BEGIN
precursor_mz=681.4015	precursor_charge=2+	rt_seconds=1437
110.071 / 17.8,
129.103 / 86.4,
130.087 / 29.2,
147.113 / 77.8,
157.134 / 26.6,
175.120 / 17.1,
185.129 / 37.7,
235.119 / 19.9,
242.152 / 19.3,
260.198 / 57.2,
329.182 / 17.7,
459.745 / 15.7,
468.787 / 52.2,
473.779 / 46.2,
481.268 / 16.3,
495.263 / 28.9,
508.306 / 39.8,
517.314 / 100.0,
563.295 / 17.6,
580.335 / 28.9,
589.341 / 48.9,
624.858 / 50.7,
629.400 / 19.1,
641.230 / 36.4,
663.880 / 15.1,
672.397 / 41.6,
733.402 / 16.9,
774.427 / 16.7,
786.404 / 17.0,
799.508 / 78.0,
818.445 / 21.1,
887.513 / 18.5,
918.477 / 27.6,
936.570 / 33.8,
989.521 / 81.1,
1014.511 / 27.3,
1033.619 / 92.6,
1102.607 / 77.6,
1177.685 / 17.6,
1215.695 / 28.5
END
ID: LAGSPHGLANALLK
How sure: high, 99%
Also possible: none
Modifications: none | Molecular formula: C61H104N18O17 | Calculated monoisotopic mass: 1360.7827 Da | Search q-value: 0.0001 | Order not fixed by the main ion series: G7-L8, A9-N10
Matched peaks: 110.071 (H immonium) | 129.103 (y1-H2O+) | 130.087 (y1-NH3+) | 147.113 (y1+) | 157.134 (a2+) | 185.129 (b2+) | 235.119 (PH internal) | 242.152 (b3+) | 260.198 (y2+) | 329.182 (b4+) | 459.745 (b10++) | 468.787 (y9++) | 495.263 (b11++) | 517.314 (y10++) | 563.295 (b6+) | 580.335 (y12-H2O++) | 589.341 (y12++) | 624.858 (y13++) | 629.400 (y6+) | 672.397 (precursor-H2O++) | 733.402 (b8+) | 799.508 (y8+) | 918.477 (b10+) | 936.570 (y9+) | 989.521 (b11+) | 1033.619 (y10+) | 1102.607 (b12+) | 1215.695 (b13+)

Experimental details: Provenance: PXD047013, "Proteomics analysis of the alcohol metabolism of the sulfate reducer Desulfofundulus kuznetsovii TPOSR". The sample is from Desulfofundulus sp. TPOSR. Conditions of this sample: strain: TPOSR (DSM 110707); genome: GCF_011393055.1; material: cells; treatment: lactate (20 mM) as electron donor; time: mid-exponential phase. Digest: trypsin. MS instrument: Orbitrap Exploris 480 | fragmentation: HCD.